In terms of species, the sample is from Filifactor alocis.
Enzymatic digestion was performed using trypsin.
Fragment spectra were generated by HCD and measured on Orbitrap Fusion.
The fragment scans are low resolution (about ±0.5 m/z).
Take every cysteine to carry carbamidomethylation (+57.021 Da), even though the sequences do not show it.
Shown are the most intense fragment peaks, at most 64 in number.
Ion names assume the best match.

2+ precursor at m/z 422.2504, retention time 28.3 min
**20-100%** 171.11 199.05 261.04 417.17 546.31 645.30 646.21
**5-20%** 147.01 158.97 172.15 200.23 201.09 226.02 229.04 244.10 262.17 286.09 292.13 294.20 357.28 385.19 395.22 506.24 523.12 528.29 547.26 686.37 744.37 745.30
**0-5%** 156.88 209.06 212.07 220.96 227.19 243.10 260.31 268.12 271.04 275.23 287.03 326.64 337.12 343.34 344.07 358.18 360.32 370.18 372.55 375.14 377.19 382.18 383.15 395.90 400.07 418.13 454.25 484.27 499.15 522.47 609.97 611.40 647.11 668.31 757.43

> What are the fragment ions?
y1 +K (147.01) | y2 +N (261.04) | y4 +GV (417.17) | y5 +E (546.31) | y6 +V (645.30) | y7 +V (744.37) | b2 +VV (199.05) | b5 +VEG (484.27) | y2-H2O (243.10) | y2-NH3 (244.10) | y5-H2O (528.29) | a2 (171.11) | y4 isotope (418.13) | y5 isotope (547.26) | y6 isotope (646.21) | y7 isotope (745.30)

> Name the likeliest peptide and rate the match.
VVVEGVNK (firm)

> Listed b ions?
b2 and b5.

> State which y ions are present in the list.
y1, y2, y4, y5, y6 and y7.

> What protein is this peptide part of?
Large ribosomal subunit protein uL24 (rplX, D6GQ61), residues 31 to 38.

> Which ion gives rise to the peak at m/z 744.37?
You are looking at y7 at m/z 744.37, which corresponds to the last 7 residues (VVEGVNK), charge 1+.